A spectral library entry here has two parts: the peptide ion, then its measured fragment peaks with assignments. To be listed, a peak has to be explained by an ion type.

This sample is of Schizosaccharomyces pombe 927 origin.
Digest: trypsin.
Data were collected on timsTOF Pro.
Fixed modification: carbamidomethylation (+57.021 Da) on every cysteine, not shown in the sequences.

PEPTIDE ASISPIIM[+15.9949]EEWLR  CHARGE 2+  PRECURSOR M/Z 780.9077
341.186 : 9% <b4-H2O>; 359.187 : 12% <b4>; 411.258 : 15% <internal ISPI>;
569.328 : 16% <b6>; 603.319 : 25% <y4>; 645.331 : 38% <y10²⁺>;
732.366 : 17% <y5>; 815.405 : 31% <y6-CH4SO>; 879.404 : 16% <y6>;
992.491 : 48% <y7>; 1202.625 : 100% <y9>
Match probability: 99%

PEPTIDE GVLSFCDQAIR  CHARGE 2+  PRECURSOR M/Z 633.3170
339.199 : 4% <b4-H2O>; 359.238 : 4% <y3>; 404.120 : 6% <internal CDQ>;
487.298 : 9% <y4>; 498.729 : 5% <y8²⁺>; 546.263 : 5% <y9-H2O²⁺>;
555.275 : 8% <y9²⁺>; 602.323 : 37% <y5>; 762.357 : 100% <y6>;
891.419 : 3% <y7-H2O>; 892.388 : 3% <y7-NH3>; 909.424 : 56% <y7>;
996.453 : 94% <y8>; 1109.539 : 10% <y9>
Match probability: 99%

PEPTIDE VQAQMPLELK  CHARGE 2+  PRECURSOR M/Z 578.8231
260.194 : 13% <y2>; 299.166 : 11% <b3>; 340.184 : 33% <internal PLE>;
410.197 : 15% <b4-NH3>; 453.272 : 17% <internal PLEL>; 520.284 : 27% <y9-H2O²⁺>;
541.240 : 13% <b5-NH3>; 599.378 : 48% <y5>; 730.412 : 13% <y6>;
841.449 : 10% <y7-NH3>; 842.452 : 11% <y7-NH3 13C>; 858.487 : 20% <y7>;
929.511 : 100% <y8>; 1040.546 : 11% <y9-NH3>
Match probability: 99%